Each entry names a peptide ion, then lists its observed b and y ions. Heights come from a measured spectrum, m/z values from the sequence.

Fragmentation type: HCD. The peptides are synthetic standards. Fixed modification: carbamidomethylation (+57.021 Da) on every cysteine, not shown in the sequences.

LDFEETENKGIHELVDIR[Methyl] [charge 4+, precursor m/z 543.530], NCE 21
-----
229.118, 0.21 = b2
302.219, 0.15 = y2
376.187, 0.02 = b3
436.586, 0.01 = y11(3+)
513.283, 0.03 = y13(3+)
514.907, 0.02 = b13(3+)
516.314, 0.02 = y4
552.602, 0.01 = b14(3+)
556.297, 0.05 = y14(3+)
599.311, 0.12 = y15(3+)
623.967, 0.06 = b16(3+)
629.398, 0.01 = y5
648.334, 1.00 = y16(3+)
686.676, 0.57 = y17(3+)
833.942, 0.02 = y14(2+)
-----

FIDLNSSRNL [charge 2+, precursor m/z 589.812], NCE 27
-----
246.145, 0.02 = y2
261.160, 0.21 = b2
376.187, 0.30 = b3
402.246, 0.02 = y3
489.271, 0.10 = b4
516.278, 0.02 = y9(2+)
576.310, 0.15 = y5
603.314, 0.02 = b5
690.346, 0.37 = b6
803.437, 0.20 = y7
918.464, 1.00 = y8
933.479, 0.03 = b8
1031.548, 0.06 = y9
-----

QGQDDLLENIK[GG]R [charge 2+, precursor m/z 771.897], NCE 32
-----
175.119, 0.32 = y1
186.087, 0.15 = b2
314.146, 0.08 = b3
417.257, 0.25 = y2
429.173, 0.04 = b4
530.341, 0.14 = y3
544.200, 0.03 = b5
644.384, 0.55 = y4
773.426, 1.00 = y5
886.510, 0.97 = y6
999.595, 0.44 = y7
1114.621, 0.33 = y8
1229.648, 0.30 = y9
1357.707, 0.09 = y10
1414.729, 0.08 = y11
-----

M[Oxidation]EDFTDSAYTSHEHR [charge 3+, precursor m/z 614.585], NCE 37
-----
175.119, 0.64 = y1
277.085, 0.23 = b2
289.643, 0.15 = y4(2+)
312.178, 0.77 = y2
333.159, 0.13 = y5(2+)
383.683, 0.18 = y6(2+)
392.112, 0.28 = b3
441.220, 0.33 = y3
465.215, 0.17 = y7(2+)
500.733, 0.13 = y8(2+)
539.181, 0.05 = b4
544.249, 0.23 = y9(2+)
578.279, 0.49 = y4
601.763, 0.21 = y10(2+)
652.287, 0.16 = y11(2+)
665.311, 0.72 = y5
725.821, 0.04 = y12(2+)
766.359, 1.00 = y6
783.334, 0.05 = y13(2+)
929.422, 0.79 = y7
1000.460, 0.25 = y8
1087.492, 0.27 = y9
1202.518, 0.19 = y10
1303.566, 0.08 = y11
-----

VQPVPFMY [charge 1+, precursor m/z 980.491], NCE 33
-----
182.081, 0.03 = y1
228.134, 0.89 = b2
313.122, 0.36 = y2
325.187, 0.29 = b3
424.255, 0.07 = b4
460.190, 0.10 = y3
557.243, 1.00 = y4
656.311, 0.04 = y5
753.364, 0.11 = y6
-----

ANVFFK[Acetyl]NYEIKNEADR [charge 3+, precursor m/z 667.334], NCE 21
-----
186.087, 0.23 = b2
285.156, 0.15 = b3
423.227, 0.02 = y7(2+)
432.224, 0.04 = b4
487.749, 0.01 = y8(2+)
579.293, 0.02 = b5
626.302, 0.08 = y10(2+)
711.355, 0.19 = y11(2+)
784.889, 0.58 = y12(2+)
858.423, 1.00 = y13(2+)
907.957, 0.34 = y14(2+)
-----

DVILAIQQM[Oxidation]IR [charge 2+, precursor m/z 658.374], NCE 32
-----
175.119, 0.14 = y1
215.103, 0.88 = b2
288.203, 0.08 = y2
328.187, 0.95 = b3
346.181, 0.03 = y5(2+)
402.723, 0.08 = y6(2+)
435.238, 0.09 = y3
438.242, 0.02 = y7(2+)
441.271, 0.28 = b4
494.784, 0.04 = y8(2+)
512.308, 0.25 = b5
551.326, 0.01 = y9(2+)
563.297, 0.27 = y4
625.392, 0.01 = b6
691.356, 0.66 = y5
804.440, 0.72 = y6
875.477, 1.00 = y7
988.561, 0.62 = y8
1101.645, 0.10 = y9
-----

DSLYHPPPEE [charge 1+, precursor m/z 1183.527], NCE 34
-----
277.103, 0.02 = y2
316.150, 0.08 = b3
374.156, 0.21 = y3
471.209, 0.66 = y4
479.214, 0.03 = b4
568.261, 1.00 = y5
616.273, 0.15 = b5
705.320, 0.03 = y6
713.325, 0.07 = b6
907.431, 0.01 = b8
-----

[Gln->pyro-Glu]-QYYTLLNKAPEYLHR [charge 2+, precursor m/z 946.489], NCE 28
-----
175.119, 0.26 = y1
312.178, 0.14 = y2
425.262, 0.09 = y3
438.166, 0.16 = b3
507.280, 0.02 = y8(2+)
539.214, 0.63 = b4
564.301, 0.06 = y9(2+)
588.325, 0.14 = y4
620.844, 0.08 = y10(2+)
652.298, 0.32 = b5
677.385, 0.08 = y11(2+)
717.368, 0.02 = y5
727.909, 0.09 = y12(2+)
765.382, 0.12 = b6
809.441, 0.05 = y13(2+)
814.421, 1.00 = y6
879.425, 0.02 = b7
885.458, 0.76 = y7
1013.553, 0.27 = y8
1078.557, 0.21 = b9
1127.596, 0.46 = y9
1240.680, 0.23 = y10
1304.652, 0.02 = b11
1353.764, 0.05 = y11
1454.811, 0.01 = y12
1717.858, 0.02 = b14
-----

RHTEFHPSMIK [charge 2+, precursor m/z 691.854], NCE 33
-----
147.113, 0.24 = y1
260.197, 0.13 = y2
391.237, 0.11 = y3
404.696, 0.31 = b6(2+)
478.269, 0.09 = y4
496.738, 0.65 = b8(2+)
524.258, 0.17 = b4
562.259, 0.45 = b9(2+)
575.322, 0.51 = y5
618.801, 0.30 = b10(2+)
671.326, 0.21 = b5
808.385, 1.00 = b6
1089.540, 0.04 = y9
1123.510, 0.06 = b9
1226.599, 0.04 = y10
-----